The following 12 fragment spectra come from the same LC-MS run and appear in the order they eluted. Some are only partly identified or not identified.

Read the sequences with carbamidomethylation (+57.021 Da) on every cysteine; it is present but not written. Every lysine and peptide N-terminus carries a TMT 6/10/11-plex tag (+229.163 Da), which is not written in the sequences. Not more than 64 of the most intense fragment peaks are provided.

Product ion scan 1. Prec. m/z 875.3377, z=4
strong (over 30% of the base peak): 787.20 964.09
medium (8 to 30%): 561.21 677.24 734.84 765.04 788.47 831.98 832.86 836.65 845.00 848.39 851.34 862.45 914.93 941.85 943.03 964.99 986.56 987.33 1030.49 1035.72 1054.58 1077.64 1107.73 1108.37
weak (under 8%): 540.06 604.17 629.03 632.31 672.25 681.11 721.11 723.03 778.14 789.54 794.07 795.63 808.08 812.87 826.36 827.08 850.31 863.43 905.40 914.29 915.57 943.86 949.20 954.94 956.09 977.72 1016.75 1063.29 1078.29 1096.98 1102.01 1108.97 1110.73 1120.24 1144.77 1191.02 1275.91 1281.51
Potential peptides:
1) HRPQSSDCCSQPSAGSSCCGGGSGQHSGGCC	99%
Modified residues: only the fixed ones | Bond coverage: 10 of 30 | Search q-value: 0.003 | Protein: Late cornified envelope protein 1F (LCE1F, Q5T754) | Measured neutral mass: 3497.322 Da
Identified fragments:
m/z 540.06: y_5
m/z 677.24: y_6
m/z 787.20: b_11^2 or y_7-H2O
m/z 831.98: b_21^3
m/z 836.65: y_17^2
m/z 862.45: y_8
m/z 863.43: y_8+i
m/z 949.20: y_9
m/z 964.09: y_20^2
m/z 986.56: b_16^2
m/z 987.33: b_26^3
m/z 1063.29: y_11
m/z 1107.73: b_30^3

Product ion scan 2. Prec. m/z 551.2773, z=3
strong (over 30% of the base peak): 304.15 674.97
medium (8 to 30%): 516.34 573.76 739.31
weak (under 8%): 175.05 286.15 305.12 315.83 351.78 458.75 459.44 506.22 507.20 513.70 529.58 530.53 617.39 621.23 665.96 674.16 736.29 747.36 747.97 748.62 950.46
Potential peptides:
1) KDVDDDSDER	99%
Modified residues: only the fixed ones | Bond coverage: 6 of 9 | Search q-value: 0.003 | Protein: ATP-binding cassette sub-family F member 1 (Abcf1, Q6P542) | Measured neutral mass: 1650.810 Da
Identified fragments:
m/z 175.05: y_1
m/z 286.15: y_2-H2O
m/z 304.15: y_2
m/z 351.78: b_2^2
m/z 458.75: b_4^2
m/z 506.22: y_4
m/z 516.34: b_5^2
m/z 573.76: b_6^2
m/z 621.23: y_5
m/z 674.97: b_8^2
m/z 736.29: y_6
m/z 739.31: b_9^2
m/z 950.46: y_8

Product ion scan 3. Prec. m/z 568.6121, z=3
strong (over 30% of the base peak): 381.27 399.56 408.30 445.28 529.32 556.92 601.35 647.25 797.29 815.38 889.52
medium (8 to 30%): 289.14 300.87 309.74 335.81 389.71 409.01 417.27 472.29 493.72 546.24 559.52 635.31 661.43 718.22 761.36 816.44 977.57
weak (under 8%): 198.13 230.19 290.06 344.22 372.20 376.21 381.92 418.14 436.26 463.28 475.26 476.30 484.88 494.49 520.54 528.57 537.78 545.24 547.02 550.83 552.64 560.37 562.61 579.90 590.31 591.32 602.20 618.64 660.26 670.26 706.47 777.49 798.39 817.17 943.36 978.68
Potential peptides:
1) LEECQPATENQR	99%
Modified residues: only the fixed ones | Bond coverage: 8 of 11 | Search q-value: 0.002 | Measured neutral mass: 1702.814 Da
Identified fragments:
m/z 381.27: b_4^2
m/z 408.30: y_7^2
m/z 417.27: y_3
m/z 445.28: b_5^2
m/z 472.29: b_2
m/z 493.72: b_6^2
m/z 529.32: b_7^2
m/z 546.24: y_4
m/z 579.90: b_8^2
m/z 601.35: b_3
m/z 602.20: b_3+i
m/z 635.31: b_9-H2O^2
m/z 647.25: y_5
m/z 718.22: y_6
m/z 761.36: b_4
m/z 815.38: y_7
m/z 816.44: y_7+i
m/z 889.52: b_5
m/z 943.36: y_8

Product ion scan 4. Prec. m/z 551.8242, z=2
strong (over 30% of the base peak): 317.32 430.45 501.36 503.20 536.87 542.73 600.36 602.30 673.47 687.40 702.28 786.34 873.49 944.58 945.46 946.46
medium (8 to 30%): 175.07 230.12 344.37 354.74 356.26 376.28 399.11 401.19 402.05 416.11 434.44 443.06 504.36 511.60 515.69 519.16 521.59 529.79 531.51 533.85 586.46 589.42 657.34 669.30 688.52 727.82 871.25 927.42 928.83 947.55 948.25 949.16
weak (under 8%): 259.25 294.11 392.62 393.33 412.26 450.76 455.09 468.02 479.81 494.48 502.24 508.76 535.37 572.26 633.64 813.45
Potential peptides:
1) SLAVSPSGR	99%
Modified residues: only the fixed ones | Bond coverage: 6 of 8 | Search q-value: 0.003 | Protein: WD repeat-containing protein 81 (Wdr81, Q5ND34) | Measured neutral mass: 1101.634 Da
Identified fragments:
m/z 175.07: y_1
m/z 317.32: b_1
m/z 399.11: y_4-NH3
m/z 412.26: b_2-H2O
m/z 416.11: y_4
m/z 430.45: b_2
m/z 501.36: b_3
m/z 502.24: b_3+i
m/z 503.20: y_5
m/z 504.36: y_5+i
m/z 542.73: precursor-H2O^2
m/z 600.36: b_4
m/z 602.30: y_6
m/z 669.30: b_5-H2O
m/z 673.47: y_7
m/z 687.40: b_5
m/z 688.52: b_5+i
m/z 786.34: y_8

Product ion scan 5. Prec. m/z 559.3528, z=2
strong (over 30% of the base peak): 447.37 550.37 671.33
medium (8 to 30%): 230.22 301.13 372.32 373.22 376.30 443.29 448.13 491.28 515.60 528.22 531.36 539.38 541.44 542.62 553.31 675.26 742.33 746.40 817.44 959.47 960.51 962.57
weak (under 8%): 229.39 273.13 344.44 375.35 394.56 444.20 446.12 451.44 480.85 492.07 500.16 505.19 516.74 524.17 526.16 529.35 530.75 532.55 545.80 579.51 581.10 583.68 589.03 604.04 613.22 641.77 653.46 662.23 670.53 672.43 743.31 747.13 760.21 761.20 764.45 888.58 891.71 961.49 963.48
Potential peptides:
1) AAAGIEK	45%
2) AAALDAK	25%
Measured neutral mass: 1116.691 Da
Identified fragments (top candidate):
m/z 273.13: a_1
m/z 301.13: b_1
m/z 372.32: b_2
m/z 376.30: y_1
m/z 443.29: b_3
m/z 444.20: b_3+i
m/z 500.16: b_4
m/z 505.19: y_2
m/z 550.37: precursor-H2O^2
m/z 613.22: b_5
m/z 675.26: y_4
m/z 742.33: b_6
m/z 743.31: b_6+i
m/z 746.40: y_5
m/z 817.44: y_6

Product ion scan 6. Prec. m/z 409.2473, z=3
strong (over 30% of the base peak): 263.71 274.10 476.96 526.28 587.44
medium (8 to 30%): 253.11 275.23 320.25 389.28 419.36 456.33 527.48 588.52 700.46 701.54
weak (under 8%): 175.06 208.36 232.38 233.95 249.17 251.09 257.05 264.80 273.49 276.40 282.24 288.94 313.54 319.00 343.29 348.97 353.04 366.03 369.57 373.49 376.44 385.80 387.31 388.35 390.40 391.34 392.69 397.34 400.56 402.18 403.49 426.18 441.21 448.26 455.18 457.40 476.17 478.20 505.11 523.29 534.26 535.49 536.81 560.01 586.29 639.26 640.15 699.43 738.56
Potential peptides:
1) LIMLHDVR	99%
Modified residues: only the fixed ones | Bond coverage: 7 of 7 | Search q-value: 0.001 | Protein: Trafficking protein particle complex 2B (Trappc2b, Q8R3W2) | Measured neutral mass: 1224.720 Da
Identified fragments:
m/z 175.06: y_1
m/z 263.71: y_4^2
m/z 274.10: y_2
m/z 320.25: y_5^2
m/z 343.29: b_1
m/z 385.80: y_6^2
m/z 389.28: y_3
m/z 390.40: y_3+i
m/z 419.36: b_5^2
m/z 456.33: b_2
m/z 457.40: b_2+i
m/z 476.96: b_6^2
m/z 526.28: y_4 or b_7^2
m/z 587.44: b_3
m/z 588.52: b_3+i
m/z 700.46: b_4
m/z 701.54: b_4+i

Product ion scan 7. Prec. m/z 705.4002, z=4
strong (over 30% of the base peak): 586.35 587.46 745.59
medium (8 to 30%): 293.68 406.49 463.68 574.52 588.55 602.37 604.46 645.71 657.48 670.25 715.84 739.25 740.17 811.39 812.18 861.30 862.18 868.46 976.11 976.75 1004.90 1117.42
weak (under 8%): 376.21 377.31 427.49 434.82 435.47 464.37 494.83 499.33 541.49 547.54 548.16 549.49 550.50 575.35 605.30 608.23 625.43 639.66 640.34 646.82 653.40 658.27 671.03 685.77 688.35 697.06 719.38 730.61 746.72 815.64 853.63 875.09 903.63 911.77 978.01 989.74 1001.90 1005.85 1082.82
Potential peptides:
1) SPRPTSAPAIAQSQVTEGPGAPIK	90%
Modified residues: only the fixed ones | Bond coverage: 8 of 23 | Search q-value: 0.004 | Protein: Protein 4.1 (Epb41, P48193) | Measured neutral mass: 2817.572 Da
Identified fragments:
m/z 293.68: y_3^2
m/z 376.21: y_1
m/z 406.49: y_6^2
m/z 463.68: b_7^2
m/z 586.35: y_3
m/z 587.46: y_3+i
m/z 604.46: b_10^2
m/z 657.48: y_4
m/z 811.39: y_6 or b_14^2
m/z 861.30: b_15^2
m/z 868.46: y_7
m/z 976.11: b_17^2
m/z 1004.90: b_18^2
m/z 1117.42: b_21^2

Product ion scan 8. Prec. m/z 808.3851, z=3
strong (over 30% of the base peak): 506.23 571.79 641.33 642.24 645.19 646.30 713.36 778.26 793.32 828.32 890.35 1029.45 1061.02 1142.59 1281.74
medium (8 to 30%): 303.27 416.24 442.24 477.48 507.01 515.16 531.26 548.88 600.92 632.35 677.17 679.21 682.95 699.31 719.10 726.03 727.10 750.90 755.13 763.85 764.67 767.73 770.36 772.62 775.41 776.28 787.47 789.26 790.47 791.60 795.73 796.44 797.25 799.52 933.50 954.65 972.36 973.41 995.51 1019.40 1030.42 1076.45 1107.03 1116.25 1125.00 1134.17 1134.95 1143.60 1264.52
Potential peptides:
1) VLEAADGSGIFDEDEDDLQR	99%
Modified residues: only the fixed ones | Bond coverage: 15 of 19 | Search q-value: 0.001 | Protein: Ataxin-3 (Atxn3, Q9CVD2) | Measured neutral mass: 2422.133 Da
Identified fragments:
m/z 303.27: y_2
m/z 416.24: y_3
m/z 442.24: b_2
m/z 531.26: y_4
m/z 571.79: b_10^2
m/z 641.33: y_10^2
m/z 642.24: b_4
m/z 645.19: b_11^2
m/z 713.36: b_5
m/z 767.73: b_13^2
m/z 775.41: y_6
m/z 828.32: b_6
m/z 890.35: y_7
m/z 972.36: b_8
m/z 973.41: b_8+i
m/z 995.51: b_17-H2O^2
m/z 1019.40: y_8
m/z 1029.45: b_9
m/z 1030.42: b_9+i
m/z 1061.02: b_18^2
m/z 1125.00: b_19^2
m/z 1142.59: b_10
m/z 1143.60: b_10+i
m/z 1281.74: y_10

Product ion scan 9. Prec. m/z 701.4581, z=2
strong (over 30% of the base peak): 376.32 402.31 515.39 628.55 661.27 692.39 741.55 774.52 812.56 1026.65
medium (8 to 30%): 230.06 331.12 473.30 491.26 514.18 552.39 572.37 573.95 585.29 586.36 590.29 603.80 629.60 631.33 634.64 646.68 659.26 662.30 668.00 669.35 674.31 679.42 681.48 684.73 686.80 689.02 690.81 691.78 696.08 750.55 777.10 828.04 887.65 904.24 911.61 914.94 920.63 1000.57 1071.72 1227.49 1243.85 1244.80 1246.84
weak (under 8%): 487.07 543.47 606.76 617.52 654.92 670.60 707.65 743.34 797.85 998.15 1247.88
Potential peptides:
1) TALLIAVDK	99%
Modified residues: only the fixed ones | Bond coverage: 8 of 8 | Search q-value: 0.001 | Protein: 2-5A-dependent ribonuclease (Rnasel, Q05921) | Measured neutral mass: 1400.902 Da
Identified fragments:
m/z 331.12: b_1 or y_4^2
m/z 376.32: y_1
m/z 402.31: b_2
m/z 473.30: y_2-H2O
m/z 491.26: y_2
m/z 515.39: b_3
m/z 572.37: y_3-H2O
m/z 590.29: y_3
m/z 628.55: b_4
m/z 629.60: b_4+i
m/z 661.27: y_4
m/z 662.30: y_4+i
m/z 692.39: precursor-H2O^2
m/z 741.55: b_5
m/z 774.52: y_5
m/z 812.56: b_6
m/z 887.65: y_6
m/z 911.61: b_7
m/z 1000.57: y_7
m/z 1026.65: b_8
m/z 1071.72: y_8

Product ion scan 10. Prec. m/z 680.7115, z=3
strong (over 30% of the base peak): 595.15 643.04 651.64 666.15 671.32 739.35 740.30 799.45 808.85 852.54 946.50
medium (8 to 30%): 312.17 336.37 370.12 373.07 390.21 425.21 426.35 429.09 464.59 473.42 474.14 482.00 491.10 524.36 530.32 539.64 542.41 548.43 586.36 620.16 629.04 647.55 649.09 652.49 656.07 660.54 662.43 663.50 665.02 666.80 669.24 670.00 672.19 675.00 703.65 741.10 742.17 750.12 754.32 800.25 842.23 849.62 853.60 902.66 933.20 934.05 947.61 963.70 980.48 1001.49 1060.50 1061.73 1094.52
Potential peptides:
1) QALEQFNQLSQVLHR	99%
Modified residues: only the fixed ones | Bond coverage: 11 of 14 | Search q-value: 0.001 | Protein: Anaphase-promoting complex subunit 2 (Anapc2, Q8BZQ7) | Measured neutral mass: 2039.113 Da
Identified fragments:
m/z 312.17: y_2
m/z 425.21: y_3
m/z 426.35: y_3+i
m/z 491.10: y_8^2
m/z 524.36: y_4
m/z 542.41: b_3
m/z 595.15: b_8^2
m/z 651.64: b_9^2
m/z 671.32: b_4
m/z 672.19: b_4+i
m/z 675.00: precursor-H2O^3
m/z 739.35: y_6
m/z 740.30: y_6+i
m/z 750.12: y_12^2 or b_11-H2O^2
m/z 799.45: b_5
m/z 800.25: b_5+i
m/z 808.85: b_12^2
m/z 842.23: y_14^2
m/z 852.54: y_7
m/z 853.60: y_7+i
m/z 946.50: b_6
m/z 947.61: b_6+i
m/z 980.48: y_8
m/z 1060.50: b_7
m/z 1094.52: y_9

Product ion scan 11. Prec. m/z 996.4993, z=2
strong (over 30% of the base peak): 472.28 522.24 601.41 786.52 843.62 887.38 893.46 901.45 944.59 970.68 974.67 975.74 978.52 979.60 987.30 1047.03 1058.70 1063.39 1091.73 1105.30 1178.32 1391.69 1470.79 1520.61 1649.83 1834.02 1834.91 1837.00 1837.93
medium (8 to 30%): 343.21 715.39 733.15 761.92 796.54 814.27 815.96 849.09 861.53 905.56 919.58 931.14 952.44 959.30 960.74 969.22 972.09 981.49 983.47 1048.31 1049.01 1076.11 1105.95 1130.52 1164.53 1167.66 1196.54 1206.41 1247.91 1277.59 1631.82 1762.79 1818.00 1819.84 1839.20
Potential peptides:
1) IEENATGFSYESLFR	99%
Modified residues: only the fixed ones | Bond coverage: 11 of 14 | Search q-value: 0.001 | Measured neutral mass: 1990.984 Da
Identified fragments:
m/z 343.21: b_1
m/z 472.28: b_2
m/z 522.24: y_4
m/z 601.41: b_3
m/z 715.39: b_4
m/z 786.52: b_5
m/z 796.54: y_6-H2O
m/z 814.27: y_6
m/z 887.38: b_6
m/z 901.45: y_7
m/z 944.59: b_7
m/z 987.30: precursor-H2O^2
m/z 1048.31: y_8
m/z 1091.73: b_8
m/z 1105.30: y_9
m/z 1206.41: y_10
m/z 1277.59: y_11
m/z 1391.69: y_12
m/z 1470.79: b_11
m/z 1520.61: y_13
m/z 1631.82: y_14-H2O
m/z 1649.83: y_14
m/z 1818.00: b_14

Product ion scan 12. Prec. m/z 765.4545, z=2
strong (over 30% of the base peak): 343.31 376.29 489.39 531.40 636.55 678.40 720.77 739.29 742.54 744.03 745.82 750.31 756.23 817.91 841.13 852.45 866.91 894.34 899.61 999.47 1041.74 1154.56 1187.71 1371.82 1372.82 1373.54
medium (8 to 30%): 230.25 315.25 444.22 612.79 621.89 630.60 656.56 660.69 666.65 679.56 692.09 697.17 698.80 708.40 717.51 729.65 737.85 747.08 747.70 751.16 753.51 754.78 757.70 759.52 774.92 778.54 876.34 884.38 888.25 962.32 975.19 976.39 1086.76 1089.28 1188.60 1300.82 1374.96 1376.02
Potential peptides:
1) ITSFSEFIK	99%
Modified residues: only the fixed ones | Bond coverage: 7 of 8 | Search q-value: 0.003 | Protein: Interferon-induced very large GTPase 1 (Gvin1, Q80SU7) | Measured neutral mass: 1528.894 Da
Identified fragments:
m/z 315.25: a_1
m/z 343.31: b_1
m/z 376.29: y_1
m/z 444.22: b_2
m/z 489.39: y_2
m/z 531.40: b_3
m/z 636.55: y_3
m/z 678.40: b_4
m/z 679.56: b_4+i
m/z 756.23: precursor-H2O^2
m/z 852.45: y_5
m/z 876.34: b_6-H2O
m/z 894.34: b_6
m/z 999.47: y_6
m/z 1041.74: b_7
m/z 1086.76: y_7
m/z 1154.56: b_8
m/z 1187.71: y_8
m/z 1188.60: y_8+i

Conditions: Species in the dataset: Homo sapiens and Mus musculus. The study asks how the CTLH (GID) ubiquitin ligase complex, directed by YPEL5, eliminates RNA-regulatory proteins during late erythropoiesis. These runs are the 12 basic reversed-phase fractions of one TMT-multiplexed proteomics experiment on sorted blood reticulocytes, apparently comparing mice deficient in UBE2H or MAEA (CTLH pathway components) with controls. Digestion: trypsin. Frag. method: CID. Low-resolution MS/MS; allow 0.5 m/z on fragment masses.